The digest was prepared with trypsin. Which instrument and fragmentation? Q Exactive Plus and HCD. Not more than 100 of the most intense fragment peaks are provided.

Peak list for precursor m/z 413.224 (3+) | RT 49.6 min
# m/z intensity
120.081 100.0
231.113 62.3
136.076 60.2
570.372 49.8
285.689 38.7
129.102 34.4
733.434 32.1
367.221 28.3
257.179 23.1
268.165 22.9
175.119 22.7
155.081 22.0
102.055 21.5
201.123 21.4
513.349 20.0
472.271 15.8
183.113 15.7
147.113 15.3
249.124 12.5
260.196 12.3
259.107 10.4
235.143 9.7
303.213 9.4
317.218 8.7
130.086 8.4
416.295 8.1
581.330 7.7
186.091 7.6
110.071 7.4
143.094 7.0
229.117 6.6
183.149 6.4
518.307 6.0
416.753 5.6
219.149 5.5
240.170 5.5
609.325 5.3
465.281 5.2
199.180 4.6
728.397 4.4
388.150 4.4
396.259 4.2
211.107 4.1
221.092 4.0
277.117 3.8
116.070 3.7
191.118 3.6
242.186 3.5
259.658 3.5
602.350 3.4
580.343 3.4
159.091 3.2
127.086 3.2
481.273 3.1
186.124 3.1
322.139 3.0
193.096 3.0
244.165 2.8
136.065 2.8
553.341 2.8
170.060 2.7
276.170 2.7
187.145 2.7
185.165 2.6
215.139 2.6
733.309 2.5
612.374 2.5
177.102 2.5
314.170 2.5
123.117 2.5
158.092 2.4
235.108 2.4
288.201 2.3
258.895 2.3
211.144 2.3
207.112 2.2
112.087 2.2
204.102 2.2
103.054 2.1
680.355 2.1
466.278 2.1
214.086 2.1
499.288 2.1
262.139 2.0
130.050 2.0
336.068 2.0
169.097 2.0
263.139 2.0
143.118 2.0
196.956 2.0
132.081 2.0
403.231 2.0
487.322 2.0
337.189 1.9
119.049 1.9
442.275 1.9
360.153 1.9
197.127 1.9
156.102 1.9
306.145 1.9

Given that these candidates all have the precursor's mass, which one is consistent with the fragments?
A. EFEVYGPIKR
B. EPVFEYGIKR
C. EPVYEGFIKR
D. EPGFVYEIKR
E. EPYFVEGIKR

Option A: EFEVYGPIKR. Matched b and y fragment ions: 12 for A, 3 for B, 3 for C, 3 for D and 3 for E.

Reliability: very high, 99%
Explained peaks:
a1	102.06
imm R-NH3	112.09
imm F	120.08
internal GP-CO	127.09
imm Y	136.08
internal GP	155.08
y1-NH3	158.09
y1	175.12
internal PI-CO	183.15
internal YG-CO	193.10
internal EV-CO	201.12
internal EV-H2O	211.11
internal PI	211.14
internal YG	221.09
internal EV	229.12
internal VY-CO	235.14
internal IK	242.19
a2	249.12
y4(2+)	257.18
b2-H2O	259.11
internal VY	263.14
internal GPI	268.17
b2	277.12
y5(2+)	285.69
y2	303.21
y6(2+)	367.22
b3-H2O	388.15
internal GPIK	396.26
y3	416.30
y7(2+)	416.75
y8-H2O(2+)	472.27
y8(2+)	481.27
y4	513.35
y5-NH3	553.34
y5	570.37
y6	733.43